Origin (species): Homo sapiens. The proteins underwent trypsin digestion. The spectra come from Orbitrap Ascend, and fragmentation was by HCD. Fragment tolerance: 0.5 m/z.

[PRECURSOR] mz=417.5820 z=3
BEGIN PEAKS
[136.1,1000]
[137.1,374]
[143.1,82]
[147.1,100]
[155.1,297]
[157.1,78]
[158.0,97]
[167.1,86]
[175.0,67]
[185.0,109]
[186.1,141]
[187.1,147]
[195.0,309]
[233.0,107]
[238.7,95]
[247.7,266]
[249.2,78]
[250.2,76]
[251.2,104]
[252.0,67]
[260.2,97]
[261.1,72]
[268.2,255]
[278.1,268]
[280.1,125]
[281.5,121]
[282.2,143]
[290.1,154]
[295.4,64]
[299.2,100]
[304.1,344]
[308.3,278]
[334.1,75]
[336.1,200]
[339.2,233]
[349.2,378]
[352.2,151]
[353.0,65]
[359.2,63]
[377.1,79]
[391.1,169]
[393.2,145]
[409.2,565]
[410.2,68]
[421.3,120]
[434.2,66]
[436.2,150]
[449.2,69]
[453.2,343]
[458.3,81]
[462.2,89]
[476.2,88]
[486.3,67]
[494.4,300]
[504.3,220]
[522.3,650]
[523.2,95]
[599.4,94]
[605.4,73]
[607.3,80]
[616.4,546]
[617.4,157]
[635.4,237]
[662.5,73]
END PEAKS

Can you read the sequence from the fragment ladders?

With m/z 417.5820 and charge 3+, the precursor has a neutral mass of 1249.724 Da.

y series, C-terminal end first, starting from the mass of water plus a proton (19.018):
y ion 155.1: +136.1 = a gap that this step does not resolve
y ion 268.2: +113.1 = L/I
y ion 339.2: +71.0 = A
y ion 453.2: +114.0 = N
y ion 616.4: +163.2 = Y
MH+ minus the last y ion: 634.3 = a gap that this step does not resolve

b series | from N-terminus | start H+ (1.007):
b ion 352.2: +351.2 = a gap that this step does not resolve
b ion 409.2: +57.0 = G
b ion 522.3: +113.1 = L/I
b ion 635.4: +113.1 = L/I

So far the sequence reads <351.2>GLLYNAL<136.1>, with masses in place of the unread parts. Mass does not tell L from I, so L stands for either.

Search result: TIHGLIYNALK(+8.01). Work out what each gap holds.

351.2 = TIH (calculated 351.191)
136.1 = K(+8.01) (calculated 136.109)
Its calculated mass is 1249.727 Da, and the precursor gives 1249.724.

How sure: 99%
Assigned peaks:
- 136.1: imm. Y
- 155.1: y1
- 187.1: a2
- 251.2: y2-NH3
- 268.2: y2
- 334.1: b3-H2O
- 339.2: y3
- 352.2: b3
- 391.1: b4-H2O
- 409.2: b4
- 410.2: b4 13C
- 436.2: y4-NH3
- 453.2: y4
- 504.3: b5-H2O
- 522.3: b5
- 523.2: b5 13C
- 616.4: y5
- 635.4: b6